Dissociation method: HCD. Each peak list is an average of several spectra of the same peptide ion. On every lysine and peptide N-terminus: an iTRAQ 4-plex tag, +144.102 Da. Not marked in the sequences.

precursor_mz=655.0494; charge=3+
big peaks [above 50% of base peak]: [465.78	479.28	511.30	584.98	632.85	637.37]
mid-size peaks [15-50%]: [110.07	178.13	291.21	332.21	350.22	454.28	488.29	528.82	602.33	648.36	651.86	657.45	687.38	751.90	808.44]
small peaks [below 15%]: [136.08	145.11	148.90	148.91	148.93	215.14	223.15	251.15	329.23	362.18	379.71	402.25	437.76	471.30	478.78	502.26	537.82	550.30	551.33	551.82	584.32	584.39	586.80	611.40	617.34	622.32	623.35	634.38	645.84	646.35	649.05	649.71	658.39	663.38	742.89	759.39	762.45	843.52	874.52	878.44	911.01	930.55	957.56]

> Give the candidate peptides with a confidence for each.
EKGTVATVIQHGYK
Probability: 99%

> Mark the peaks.
y1+ 291.21, y2+ 454.28, y3+ 511.30, y4+ 648.36, b5++ 402.25, b6+ 874.52, b6++ 437.76, b7++ 488.29, b8++ 537.82, b10++ 658.39, y5-NH3+ 759.39, b7-H2O+ 957.56, b7-H2O++ 479.28, b8-H2O++ 528.82, prec-H2O+++ 649.05, H immonium 110.07, Y immonium 136.08, whole tag 145.11

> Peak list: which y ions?
y1, y2, y3 and y4.

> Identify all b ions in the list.
b5, b6, b7, b8 and b10.

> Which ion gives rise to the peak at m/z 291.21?
The identity of the m/z 291.21 peak is y1+: the last residue (K), charge 1+.